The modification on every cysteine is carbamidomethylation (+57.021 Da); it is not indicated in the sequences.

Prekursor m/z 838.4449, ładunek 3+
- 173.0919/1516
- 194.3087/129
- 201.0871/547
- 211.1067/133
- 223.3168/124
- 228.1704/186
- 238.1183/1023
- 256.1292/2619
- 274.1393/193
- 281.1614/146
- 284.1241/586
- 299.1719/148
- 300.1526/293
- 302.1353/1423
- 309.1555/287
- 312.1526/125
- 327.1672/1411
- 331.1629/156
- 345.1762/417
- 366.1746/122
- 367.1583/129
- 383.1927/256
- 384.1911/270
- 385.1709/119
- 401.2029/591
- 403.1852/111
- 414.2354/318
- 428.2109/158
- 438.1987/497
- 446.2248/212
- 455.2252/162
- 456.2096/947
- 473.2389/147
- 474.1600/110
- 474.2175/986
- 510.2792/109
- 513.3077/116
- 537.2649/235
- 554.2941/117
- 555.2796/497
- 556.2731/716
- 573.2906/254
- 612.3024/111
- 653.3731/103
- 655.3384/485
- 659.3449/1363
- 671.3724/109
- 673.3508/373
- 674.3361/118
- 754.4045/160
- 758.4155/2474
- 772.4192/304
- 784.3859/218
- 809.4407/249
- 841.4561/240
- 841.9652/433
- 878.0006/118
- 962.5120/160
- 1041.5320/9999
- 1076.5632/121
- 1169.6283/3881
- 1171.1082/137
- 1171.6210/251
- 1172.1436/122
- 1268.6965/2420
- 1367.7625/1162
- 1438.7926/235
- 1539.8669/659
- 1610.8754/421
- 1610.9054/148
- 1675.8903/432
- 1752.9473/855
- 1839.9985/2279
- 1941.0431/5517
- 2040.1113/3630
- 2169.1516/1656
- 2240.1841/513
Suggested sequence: ATTAEVTSAAATAVVKPADVPASQTR
Assignment confidence: near certain, 99%
Close rivals: none
PTMs: none | Formula: C106H181N31O39 | Precursor error: -0.2 ppm | Intensity explained: 86% | Bonds covered: 17 of 25 | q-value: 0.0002 | Protein's organism: Nitrososphaera viennensis | Neutral mass: 2512.313 Da
Matched peaks: 173.0919 is b_2, 201.0871 is AE internal, 228.1704 is VK internal, 256.1292 is b_3-18, 274.1393 is b_3, 284.1241 is PAD internal, 300.1526 is AEV internal, 302.1353 is TAE internal, 312.1526 is DVP internal, 327.1672 is b_4-18, 331.1629 is TSAA internal, 345.1762 is b_4, 383.1927 is PADV internal, 401.2029 is TAEV internal, 403.1852 is TTAE internal, 446.2248 is a_5, 456.2096 is b_5-18, 473.2389 is y_4-18, 474.2175 is b_5, 555.2796 is b_6-18, 573.2906 is b_6, 659.3449 is y_6, 674.3361 is b_7, 758.4155 is y_7, 841.4561 is y_17(2+), 841.9652 is y_17(2+) iso1, 962.5120 is y_20-17(2+), 1041.5320 is y_10, 1076.5632 is y_22-17(2+), 1169.6283 is y_11, 1171.1082 is y_24(2+), 1268.6965 is y_12, 1367.7625 is y_13, 1438.7926 is y_14, 1539.8669 is y_15, 1610.8754 is y_16, 1752.9473 is y_18, 1839.9985 is y_19, 1941.0431 is y_20, 2040.1113 is y_21, 2169.1516 is y_22, 2240.1841 is y_23

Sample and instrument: Derived from Nitrososphaera viennensis EN76. Digest: trypsin. Tandem mass spectra were obtained on Q Exactive Plus. Multiply charged fragments may be listed at their singly charged m/z, since the data were charge-deconvoluted.